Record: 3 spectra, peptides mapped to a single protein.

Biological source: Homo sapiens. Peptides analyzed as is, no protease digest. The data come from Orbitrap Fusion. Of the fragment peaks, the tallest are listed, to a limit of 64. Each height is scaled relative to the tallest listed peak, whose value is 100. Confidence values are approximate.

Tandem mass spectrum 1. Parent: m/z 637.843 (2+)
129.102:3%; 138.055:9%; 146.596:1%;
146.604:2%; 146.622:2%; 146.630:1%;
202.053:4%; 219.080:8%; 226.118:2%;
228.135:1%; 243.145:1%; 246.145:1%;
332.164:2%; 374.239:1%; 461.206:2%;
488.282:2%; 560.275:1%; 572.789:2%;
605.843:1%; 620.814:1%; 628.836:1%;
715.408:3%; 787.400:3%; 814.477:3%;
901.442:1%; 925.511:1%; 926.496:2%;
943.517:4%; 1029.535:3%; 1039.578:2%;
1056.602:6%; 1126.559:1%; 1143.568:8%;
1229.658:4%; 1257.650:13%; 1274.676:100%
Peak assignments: 1274.676 = precursor+, 219.080 = b2+, 1056.602 = y9+, 943.517 = y8+, 787.400 = b7+, 715.408 = y6+, 814.477 = y7+, 1029.535 = b9+, 926.496 = y8-NH3+, 1039.578 = y9-NH3+, 488.282 = y4+, 332.164 = b3+, 461.206 = b4+, 560.275 = b5+, 628.836 = precursor-H2O++, 246.145 = y2+, 1126.559 = b10-NH3+, 374.239 = y3+, 901.442 = b8+, 228.135 = y2-H2O+, 605.843 = precursor-CH4SO++, 925.511 = y8-H2O+
Best hit: AM(ox)IEVNINKNL (0.99)

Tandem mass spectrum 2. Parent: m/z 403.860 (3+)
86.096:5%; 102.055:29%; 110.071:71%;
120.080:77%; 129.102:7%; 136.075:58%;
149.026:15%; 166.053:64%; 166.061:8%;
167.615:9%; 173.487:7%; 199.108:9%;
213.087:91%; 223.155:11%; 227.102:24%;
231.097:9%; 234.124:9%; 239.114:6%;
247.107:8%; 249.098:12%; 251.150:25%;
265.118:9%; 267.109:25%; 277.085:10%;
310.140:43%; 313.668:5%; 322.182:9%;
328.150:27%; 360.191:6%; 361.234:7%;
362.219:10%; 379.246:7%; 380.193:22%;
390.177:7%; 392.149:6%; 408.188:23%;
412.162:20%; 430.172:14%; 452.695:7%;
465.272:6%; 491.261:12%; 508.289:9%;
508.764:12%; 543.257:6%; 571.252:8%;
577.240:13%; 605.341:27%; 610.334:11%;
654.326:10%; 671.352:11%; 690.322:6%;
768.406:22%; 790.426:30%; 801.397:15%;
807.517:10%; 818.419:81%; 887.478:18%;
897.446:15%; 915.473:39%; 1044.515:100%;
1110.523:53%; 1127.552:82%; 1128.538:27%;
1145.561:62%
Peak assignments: 1044.515 = b8+, 818.419 = b6+, 120.080 = imm(F), 110.071 = imm(H), 166.053 = y1+, 136.075 = imm(Y), 915.473 = b7+, 790.426 = a6+, 102.055 = imm(E), 328.150 = y3-CH4SO+, 251.150 = int. LH, 267.109 = int. HE, 227.102 = int. PE, 380.193 = int. LHE, 412.162 = int. HEY-H2O, 887.478 = a7+, 801.397 = b6-NH3+, 430.172 = int. HEY, 577.240 = int. HEYF, 491.261 = b4-NH3+, 249.098 = int. HE-H2O, 671.352 = b5+, 223.155 = int. LH-CO, 277.085 = y2-H2O+, 362.219 = b3-NH3+, 654.326 = b5-NH3+, 508.289 = b4+, 199.108 = int. PE-CO, 231.097 = y2-CH4SO+, 361.234 = b3-H2O+, 379.246 = b3+, 239.114 = int. HE-CO, 543.257 = int. LHEY, 392.149 = y3+, 86.096 = imm(L/I)
Best hit: KLHEYFPEM(ox) (0.99)

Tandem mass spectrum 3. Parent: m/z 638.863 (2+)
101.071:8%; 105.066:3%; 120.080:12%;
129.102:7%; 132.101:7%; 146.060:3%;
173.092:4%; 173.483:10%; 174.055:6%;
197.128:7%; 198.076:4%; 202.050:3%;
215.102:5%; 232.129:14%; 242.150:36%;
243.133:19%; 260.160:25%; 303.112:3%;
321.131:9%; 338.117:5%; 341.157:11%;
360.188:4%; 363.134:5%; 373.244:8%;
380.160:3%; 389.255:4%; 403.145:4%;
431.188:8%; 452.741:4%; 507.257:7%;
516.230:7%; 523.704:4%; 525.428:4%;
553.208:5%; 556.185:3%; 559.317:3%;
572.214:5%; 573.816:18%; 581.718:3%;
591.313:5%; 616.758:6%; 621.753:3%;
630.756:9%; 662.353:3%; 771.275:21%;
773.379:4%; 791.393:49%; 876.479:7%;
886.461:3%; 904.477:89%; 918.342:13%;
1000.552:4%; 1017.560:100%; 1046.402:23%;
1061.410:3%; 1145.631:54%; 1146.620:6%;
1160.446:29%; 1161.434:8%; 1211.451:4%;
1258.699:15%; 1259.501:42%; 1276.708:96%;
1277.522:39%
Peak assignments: 1017.560 = b9+, 1276.708 = precursor+, 904.477 = b8+, 791.393 = b7+, 242.150 = y2-H2O+, 260.160 = y2+, 243.133 = y2-NH3+, 120.080 = imm(F), 373.244 = y3+, 101.071 = imm(Q), 876.479 = a8+, 132.101 = y1+, 591.313 = b5+, 389.255 = b3+, 773.379 = b7-H2O+, 452.741 = b8++, 403.145 = int. SDAE, 886.461 = b8-H2O+, 662.353 = b6+
Best hit: KFLSDAEIIQL (0.99)

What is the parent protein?
3-hydroxy-3-methylglutaryl-coenzyme A reductase (HMGCR, P04035).

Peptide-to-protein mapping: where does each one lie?
KFLSDAEIIQL (460-470), KLHEYFPEM (670-678), AMIEVNINKNL (727-737).

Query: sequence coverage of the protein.
3% of the protein: 31 of 888 residues.